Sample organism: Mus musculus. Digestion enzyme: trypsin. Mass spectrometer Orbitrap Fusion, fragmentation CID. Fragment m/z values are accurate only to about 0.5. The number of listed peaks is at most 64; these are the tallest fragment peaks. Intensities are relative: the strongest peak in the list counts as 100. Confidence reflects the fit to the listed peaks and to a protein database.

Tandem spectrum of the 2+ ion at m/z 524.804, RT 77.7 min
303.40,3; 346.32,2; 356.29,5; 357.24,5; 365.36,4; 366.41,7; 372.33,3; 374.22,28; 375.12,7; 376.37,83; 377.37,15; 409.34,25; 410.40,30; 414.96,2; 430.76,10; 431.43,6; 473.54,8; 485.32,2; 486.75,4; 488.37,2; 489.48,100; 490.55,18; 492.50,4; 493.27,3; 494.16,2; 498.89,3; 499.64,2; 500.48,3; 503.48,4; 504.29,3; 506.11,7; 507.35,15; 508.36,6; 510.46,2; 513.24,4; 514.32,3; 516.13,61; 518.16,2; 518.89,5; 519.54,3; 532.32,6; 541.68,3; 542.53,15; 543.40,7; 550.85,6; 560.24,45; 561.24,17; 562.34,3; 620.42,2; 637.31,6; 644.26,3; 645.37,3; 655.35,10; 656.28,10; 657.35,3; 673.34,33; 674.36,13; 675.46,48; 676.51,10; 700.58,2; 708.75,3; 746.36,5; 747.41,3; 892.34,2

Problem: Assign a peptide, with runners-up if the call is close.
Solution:
1. STNAWLK(tmt) (98%)

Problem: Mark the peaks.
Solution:
489.48: y2
376.37: y1
516.13: precursor-H2O++
675.46: y3
560.24: b5
673.34: b6
374.22: b4
490.55: y2 M+1
561.24: b5 M+1
377.37: y1 M+1
674.36: b6 M+1
676.51: y3 M+1
655.35: b6-H2O
430.76: y5++
375.12: b4 M+1
532.32: a5
356.29: b4-H2O

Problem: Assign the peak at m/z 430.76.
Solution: You are looking at y5++ at m/z 430.76, which corresponds to the last 5 residues (NAWLK), charge 2+.

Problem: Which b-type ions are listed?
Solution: b4, b5 and b6.

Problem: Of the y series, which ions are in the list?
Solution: y1, y2, y3 and y5.